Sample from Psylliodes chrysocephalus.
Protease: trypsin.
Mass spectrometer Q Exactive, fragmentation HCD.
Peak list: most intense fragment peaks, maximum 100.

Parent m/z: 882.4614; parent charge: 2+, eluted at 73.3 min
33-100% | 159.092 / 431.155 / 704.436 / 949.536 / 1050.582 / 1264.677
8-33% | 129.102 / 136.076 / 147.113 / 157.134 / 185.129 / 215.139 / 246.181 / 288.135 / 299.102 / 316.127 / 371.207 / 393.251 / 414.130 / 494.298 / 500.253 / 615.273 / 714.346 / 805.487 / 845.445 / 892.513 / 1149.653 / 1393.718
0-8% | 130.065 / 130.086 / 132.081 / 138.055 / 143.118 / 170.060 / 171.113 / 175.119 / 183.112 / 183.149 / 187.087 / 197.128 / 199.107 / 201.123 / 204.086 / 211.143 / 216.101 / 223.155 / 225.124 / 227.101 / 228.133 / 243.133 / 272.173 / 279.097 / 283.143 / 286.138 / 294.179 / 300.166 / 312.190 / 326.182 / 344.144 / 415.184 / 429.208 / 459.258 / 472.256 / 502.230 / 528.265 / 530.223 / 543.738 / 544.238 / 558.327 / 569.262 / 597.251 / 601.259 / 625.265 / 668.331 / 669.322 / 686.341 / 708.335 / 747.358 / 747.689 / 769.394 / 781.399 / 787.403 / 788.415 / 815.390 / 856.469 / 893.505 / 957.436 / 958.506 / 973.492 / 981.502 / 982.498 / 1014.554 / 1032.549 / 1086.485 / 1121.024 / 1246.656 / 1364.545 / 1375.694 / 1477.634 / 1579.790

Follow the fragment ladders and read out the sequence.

Precursor: m/z 882.4614; charge: 2+; neutral mass: 1762.908 Da.

The y-ion series, read from the C-terminus, with a start of 19.018 (water plus a proton):
y1 147.113: +128.095 = K
y2 246.181: +99.068 = V
y3 393.251: +147.070 = F
y4 494.298: +101.047 = T
y6 704.436: +210.138 = maybe L/I + P; order not shown
y7 805.487: +101.051 = T
y8 892.513: +87.026 = S
y9 949.536: +57.023 = G
y10 1050.582: +101.046 = T
y11 1149.653: +99.071 = V
y12 1264.677: +115.024 = D
y13 1393.718: +129.041 = E
y14 1579.790: +186.072 = W
Delta (MH+ - last y): 184.13 = maybe A + L/I; order not shown

Start at 1.007 (a proton) and follow the b series from the N-terminus:
b2 185.129: +184.122 = maybe A + L/I; order not shown
b3 371.207: +186.078 = W
b4 500.253: +129.046 = E
b5 615.273: +115.020 = D
b6 714.346: +99.073 = V
b7 815.390: +101.044 = T

The steps fix [184.122 Da]WEDVTGST[210.138 Da]TFVK, where a mass stands for residues that they leave open.

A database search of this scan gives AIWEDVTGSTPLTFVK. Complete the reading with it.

Gap 184.122 -> AI (184.121)
Gap 210.138 -> PL (210.137)
Peptide mass: 1762.914 Da (calculated).

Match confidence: 99%
Labelled peaks: 147.113: y1+; 246.181: y2+; 393.251: y3+; 494.298: y4+; 704.436: y6+; 805.487: y7+; 892.513: y8+; 949.536: y9+; 1050.582: y10+; 1149.653: y11+; 1264.677: y12+; 1393.718: y13+; 1579.790: y14+; 185.129: b2+; 371.207: b3+; 500.253: b4+; 615.273: b5+; 714.346: b6+; 815.390: b7+; 129.102: y1-H2O+; 130.086: y1-NH3+; 1246.656: y12-H2O+; 1375.694: y13-H2O+; 781.399: y14-H2O++; 157.134: a2+; 472.256: a4+; 787.403: a7+; 171.113: int(TP-CO); 183.112: int(VT-H2O); 183.149: int(PL-CO); 197.128: int(LT-H2O); 199.107: int(TP); 201.123: int(VT); 211.143: int(PL); 215.139: int(LT); 286.138: int(STP); 288.135: int(WE-CO); 294.179: int(TPL-H2O); 312.190: int(TPL); 316.127: int(WE); 344.144: int(EDV); 431.155: int(WED); 459.258: int(PLTF); 530.223: int(WEDV); 544.238: int(IWED); 558.327: int(PLTFV); 159.092: Imm-W